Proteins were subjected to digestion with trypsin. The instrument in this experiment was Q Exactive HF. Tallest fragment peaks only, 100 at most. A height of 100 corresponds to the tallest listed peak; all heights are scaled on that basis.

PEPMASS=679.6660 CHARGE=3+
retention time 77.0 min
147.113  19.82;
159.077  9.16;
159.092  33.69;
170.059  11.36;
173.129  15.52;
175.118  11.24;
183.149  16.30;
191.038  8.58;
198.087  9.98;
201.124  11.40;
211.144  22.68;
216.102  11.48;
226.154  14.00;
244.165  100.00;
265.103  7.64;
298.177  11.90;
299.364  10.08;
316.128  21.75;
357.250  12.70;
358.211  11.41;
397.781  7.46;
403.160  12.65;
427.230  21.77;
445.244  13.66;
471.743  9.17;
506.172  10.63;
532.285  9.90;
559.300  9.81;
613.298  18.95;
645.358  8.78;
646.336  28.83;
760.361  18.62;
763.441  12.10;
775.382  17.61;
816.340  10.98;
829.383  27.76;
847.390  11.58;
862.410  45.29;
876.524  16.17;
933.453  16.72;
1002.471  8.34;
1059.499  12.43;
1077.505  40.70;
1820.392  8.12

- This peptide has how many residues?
  Its length is 19 residues.

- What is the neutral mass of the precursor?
  2035.976 Da. Working: subtract the proton mass 1.00728 from the m/z, then multiply by 3.

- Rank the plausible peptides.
  WESPIFSIGSASESSDIPK (secure)

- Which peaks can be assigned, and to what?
  - y2, 244.165
- y8, 862.410
- y11, 1077.505
- W immonium, 159.092
- y6, 646.336
- b7-H2O, 829.383
- int. PI, 211.144
- b2, 316.128
- y1, 147.113
- b5, 613.298
- b6, 760.361
- y7, 775.382
- y9, 933.453
- int. PI-CO, 183.149
- int. SI-CO, 173.129
- y2-H2O, 226.154
- int. SPIF, 445.244
- y3, 357.250
- b3, 403.160
- y11-H2O, 1059.499
- int. SPI, 298.177
- b7, 847.390
- int. PIF, 358.211
- int. SI, 201.124
- y5, 559.300
- int. SA, 159.077
- y10-H2O, 1002.471